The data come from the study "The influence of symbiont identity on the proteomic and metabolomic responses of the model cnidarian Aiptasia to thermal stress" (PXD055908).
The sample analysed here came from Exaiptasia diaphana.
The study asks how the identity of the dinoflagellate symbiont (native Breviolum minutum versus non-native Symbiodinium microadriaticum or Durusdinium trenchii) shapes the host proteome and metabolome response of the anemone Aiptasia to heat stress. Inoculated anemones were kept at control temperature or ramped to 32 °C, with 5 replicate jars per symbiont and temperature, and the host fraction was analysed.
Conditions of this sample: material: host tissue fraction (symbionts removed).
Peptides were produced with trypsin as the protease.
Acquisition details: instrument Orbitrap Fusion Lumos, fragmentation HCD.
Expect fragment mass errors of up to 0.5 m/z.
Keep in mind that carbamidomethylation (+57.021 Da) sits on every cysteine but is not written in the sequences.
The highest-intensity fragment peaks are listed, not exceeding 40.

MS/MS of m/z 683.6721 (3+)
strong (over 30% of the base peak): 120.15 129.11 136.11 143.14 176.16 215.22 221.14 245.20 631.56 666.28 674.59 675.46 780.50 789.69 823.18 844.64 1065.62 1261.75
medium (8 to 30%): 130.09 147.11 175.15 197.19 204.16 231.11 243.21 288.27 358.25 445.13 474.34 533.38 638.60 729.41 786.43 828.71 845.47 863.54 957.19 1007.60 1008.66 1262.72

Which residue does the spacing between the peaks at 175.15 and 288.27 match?
For a gap of 113.12, the match is leucine or isoleucine (L/I), with residue mass 113.08.

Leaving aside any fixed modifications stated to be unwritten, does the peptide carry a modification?
No, none to report.

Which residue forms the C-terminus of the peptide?
R = arginine.

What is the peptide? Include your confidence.
ELTENNSPVSDFNKWLR
Confidence: 99%

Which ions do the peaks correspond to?
ion	m/z
y1	175.15
y2	288.27
y3	474.34
y6	863.54
y8	1065.62
y8 2+	533.38
y10	1261.75
y10 2+	631.56
b2	243.21
a2	215.22
imm. F	120.15
y10 iso1	1262.72